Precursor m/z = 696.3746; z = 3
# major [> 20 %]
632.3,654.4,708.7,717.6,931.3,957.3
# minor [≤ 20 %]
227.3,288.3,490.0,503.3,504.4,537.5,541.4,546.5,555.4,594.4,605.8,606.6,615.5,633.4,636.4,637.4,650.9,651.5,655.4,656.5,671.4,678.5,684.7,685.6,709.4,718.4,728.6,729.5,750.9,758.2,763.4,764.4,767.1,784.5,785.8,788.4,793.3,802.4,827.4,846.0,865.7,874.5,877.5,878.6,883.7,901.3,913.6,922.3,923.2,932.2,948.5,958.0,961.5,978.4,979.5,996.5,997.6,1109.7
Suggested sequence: ILLSQVPGGMLTNMESQLR (0.99)
Modified residues: none | Elemental formula: C89H155N25O28S2 | Monoisotopic mass: 2086.0915 Da | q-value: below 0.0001 | Measured neutral mass: 2086.102 Da
Peak assignments: 227.3 is b2 | 288.3 is y2 | 503.3 is y4 | 504.4 is y4 isotope | 555.4 is b5 | 632.3 is y5 | 633.4 is y5 isotope | 636.4 is b6-H2O | 654.4 is b6 | 655.4 is b6 isotope | 717.6 is y13++ | 728.6 is b14++ | 763.4 is y6 | 764.4 is y6 isotope | 767.1 is y14++ | 874.5 is y16++ | 877.5 is y7 | 878.6 is y7 isotope | 931.3 is y17++ | 957.3 is b18++ | 961.5 is y8-NH3 | 978.4 is y8 | 979.5 is y8 isotope | 996.5 is b10 | 997.6 is b10 isotope | 1109.7 is b11

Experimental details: The study's record names Bathymodiolus thermophilus and Bathymodiolus azoricus. Experimental condition: material: gill tissue. The sample was digested using trypsin. Fragment m/z values are accurate only to about 0.5.